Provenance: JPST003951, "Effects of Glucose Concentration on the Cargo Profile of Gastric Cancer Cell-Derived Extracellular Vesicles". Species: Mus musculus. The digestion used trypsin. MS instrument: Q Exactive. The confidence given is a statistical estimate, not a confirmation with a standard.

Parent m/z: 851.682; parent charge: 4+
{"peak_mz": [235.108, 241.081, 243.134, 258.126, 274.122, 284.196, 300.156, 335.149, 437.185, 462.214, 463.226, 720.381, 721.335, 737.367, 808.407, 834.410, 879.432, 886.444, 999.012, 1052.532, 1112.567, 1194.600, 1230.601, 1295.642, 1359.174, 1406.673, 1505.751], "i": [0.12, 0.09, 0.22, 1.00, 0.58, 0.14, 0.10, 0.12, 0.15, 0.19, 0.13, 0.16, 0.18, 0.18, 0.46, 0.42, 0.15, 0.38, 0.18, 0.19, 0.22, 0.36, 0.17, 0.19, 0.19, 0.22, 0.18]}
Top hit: AWFGLLEEAYNLVQHQVSEGLNALKEEC[+57.0215]R
Probability correct: 90%
Modifications: carbamidomethylation on C28
Molecular formula: C151H231N41O47S
Calculated monoisotopic mass: 3402.6667 Da
Share of listed intensity explained: 52%
Bond coverage: 8 of 28
Protein: Protein Niban 1 (Niban1, Q3UW53)
Residues: 270-298
Residues the ladder does not order: A1-W2, F3-G4, L5-Y10, N11-L12, V13-H15, Q16-A23, K25-E27, C28-R29
Labelled peaks: 335.149: y2, 721.335: y5, 834.410: y6, 999.012: y17++, 1112.567: y19++, 258.126: b2, 462.214: b4, 886.444: b15++, 1406.673: y24-NH3++, 235.108: int AY, 243.134: int LE, 284.196: int GLL, 300.156: int EGL